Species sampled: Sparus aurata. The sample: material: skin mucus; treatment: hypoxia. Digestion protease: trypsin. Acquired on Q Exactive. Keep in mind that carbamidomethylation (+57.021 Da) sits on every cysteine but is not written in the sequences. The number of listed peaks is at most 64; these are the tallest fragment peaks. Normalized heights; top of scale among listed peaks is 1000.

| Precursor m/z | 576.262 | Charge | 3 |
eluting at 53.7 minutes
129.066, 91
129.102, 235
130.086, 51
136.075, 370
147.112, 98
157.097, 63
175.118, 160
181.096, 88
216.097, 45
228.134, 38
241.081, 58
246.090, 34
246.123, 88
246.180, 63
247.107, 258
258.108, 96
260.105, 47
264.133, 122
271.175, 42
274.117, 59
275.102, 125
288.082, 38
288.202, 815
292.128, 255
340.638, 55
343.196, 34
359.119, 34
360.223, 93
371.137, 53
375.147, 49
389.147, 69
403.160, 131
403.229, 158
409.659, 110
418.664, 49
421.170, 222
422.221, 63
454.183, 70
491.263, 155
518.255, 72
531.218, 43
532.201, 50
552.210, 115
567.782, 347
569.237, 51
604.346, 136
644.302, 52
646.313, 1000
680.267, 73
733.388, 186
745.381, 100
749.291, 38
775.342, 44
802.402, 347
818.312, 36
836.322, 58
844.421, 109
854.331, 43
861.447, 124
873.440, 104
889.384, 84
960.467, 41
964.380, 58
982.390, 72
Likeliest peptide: YQEMQSSAGVAGDDLR
Reliability: 99%
Mods: none
Bond coverage: 13 of 15
Protein: Keratin 5 (LOC115584555, A0A671UA90)
Neutral mass: 1725.764 Da
Stretches of unproven order: Y1-Q2, A11-G12
Peak identities:
- y1, 175.118
- y2, 288.202
- y3, 403.229
- y4, 518.255
- y6, 646.313
- y7, 745.381
- y8, 802.402
- y9, 873.440
- y10, 960.467
- b2, 292.128
- b3, 421.170
- b4, 552.210
- b5, 680.267
- b7, 854.331
- b9, 982.390
- y2-NH3, 271.175
- b2-H2O, 274.117
- b2-NH3, 275.102
- b3-H2O, 403.160
- b6-H2O, 749.291
- b7-H2O, 836.322
- b9-H2O, 964.380
- a2, 264.133
- int(AG), 129.066
- int(GV-CO), 129.102
- int(GV), 157.097
- int(QS), 216.097
- int(AGV), 228.134
- int(QE), 258.108
- int(MQ), 260.105
- int(GDD), 288.082
- int(AGDD), 359.119
- int(QEM-H2O), 371.137
- int(QEM), 389.147
- Y immonium, 136.075